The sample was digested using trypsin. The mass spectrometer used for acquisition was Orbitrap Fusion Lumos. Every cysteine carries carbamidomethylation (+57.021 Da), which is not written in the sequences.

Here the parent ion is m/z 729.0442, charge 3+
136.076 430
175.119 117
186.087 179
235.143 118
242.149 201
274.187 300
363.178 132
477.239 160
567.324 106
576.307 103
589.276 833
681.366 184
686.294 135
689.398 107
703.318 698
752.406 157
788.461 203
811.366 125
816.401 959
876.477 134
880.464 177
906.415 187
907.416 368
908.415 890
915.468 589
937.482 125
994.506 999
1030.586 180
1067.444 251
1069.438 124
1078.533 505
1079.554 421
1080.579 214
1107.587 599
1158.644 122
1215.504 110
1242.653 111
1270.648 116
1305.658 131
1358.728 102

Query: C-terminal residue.
R = arginine.

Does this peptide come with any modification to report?
None to report.

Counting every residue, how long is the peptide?
Its length is 20 residues.

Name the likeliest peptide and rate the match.
ERPALNAQGGIYVINPEMGR
ID confidence: firm

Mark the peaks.
immonium Y = 136.076; y1 = 175.119; NA internal = 186.087; y3 = 363.178; b5 = 567.324; y5 = 589.276; b6 = 681.366; y6-NH3 = 686.294; y6 = 703.318; b7 = 752.406; y7 = 816.401; b8 = 880.464; y8 = 915.468; b9 = 937.482; b10 = 994.506; y9 = 1078.533; b11 = 1107.587; a12 = 1242.653; b12 = 1270.648; y12 = 1305.658

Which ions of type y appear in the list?
y1, y3, y5, y6, y7, y8, y9 and y12.